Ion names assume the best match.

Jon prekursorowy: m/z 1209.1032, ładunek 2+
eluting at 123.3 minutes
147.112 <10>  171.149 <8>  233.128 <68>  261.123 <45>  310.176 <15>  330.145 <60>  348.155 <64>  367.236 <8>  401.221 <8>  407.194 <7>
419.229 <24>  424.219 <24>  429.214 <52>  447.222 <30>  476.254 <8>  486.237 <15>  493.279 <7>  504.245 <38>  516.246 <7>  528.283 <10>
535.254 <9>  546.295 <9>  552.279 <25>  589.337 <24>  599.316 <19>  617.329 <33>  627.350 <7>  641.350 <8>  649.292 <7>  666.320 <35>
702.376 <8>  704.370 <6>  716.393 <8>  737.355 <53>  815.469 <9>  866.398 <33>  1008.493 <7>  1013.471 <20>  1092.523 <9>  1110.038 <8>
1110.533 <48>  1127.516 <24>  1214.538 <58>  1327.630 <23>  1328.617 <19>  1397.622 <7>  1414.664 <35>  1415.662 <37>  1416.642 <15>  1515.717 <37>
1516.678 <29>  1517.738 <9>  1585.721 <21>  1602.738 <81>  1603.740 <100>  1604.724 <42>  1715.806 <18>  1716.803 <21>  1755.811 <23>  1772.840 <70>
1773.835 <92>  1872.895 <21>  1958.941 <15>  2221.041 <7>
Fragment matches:
- 147.112: y1+
- 171.149: a2+
- 233.128: internal-PY-CO
- 261.123: internal-PY
- 310.176: y2+
- 330.145: internal-PYS-H2O
- 348.155: internal-PYS
- 407.194: y3-NH3+
- 424.219: y3+
- 447.222: internal-VPYS
- 504.245: internal-PYSVG
- 528.283: b5-H2O+
- 535.254: y4-NH3+
- 546.295: b5+
- 552.279: y4+
- 617.329: internal-PYSVGI
- 627.350: b6-H2O+
- 649.292: y5-NH3+
- 666.320: y5+
- 702.376: b7+
- 737.355: y6+
- 815.469: b8+
- 866.398: y7+
- 1013.471: y8+
- 1110.038: y20++
- 1127.516: y9+
- 1214.538: y10+
- 1327.630: y11+
- 1397.622: y12-NH3+
- 1414.664: y12+
- 1415.662: y12+ iso1
- 1515.717: y13+
- 1585.721: y14-NH3+
- 1602.738: y14+
- 1603.740: y14+ iso1
- 1715.806: y15+
- 1716.803: y15+ iso1
- 1755.811: y16-NH3+
- 1772.840: y16+
- 1773.835: y16+ iso1
- 1958.941: y18+
Interpretation: VVPYSVGISTSLSNFEANQNYK
Assignment confidence: 99%
Runners-up: none
PTMs: none | Calculated mass: 2416.1911 Da | Mass error: +0.3 ppm | Intensity explained: 76% | Cleavages seen: 19 of 21 | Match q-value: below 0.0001 | Protein: Isoleucine--tRNA ligase (ileS, Q6MKX0) | Protein positions: 186-207 | Species: Bdellovibrio bacteriovorus

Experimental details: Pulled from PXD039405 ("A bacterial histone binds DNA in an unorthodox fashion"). The sample: organism: Bdellovibrio bacteriovorus; material: cells; extract: whole cell extract; method: Q Exactive, HCD, 120 min gradient. Digestion enzyme: trypsin. Peptide fragmentation: HCD.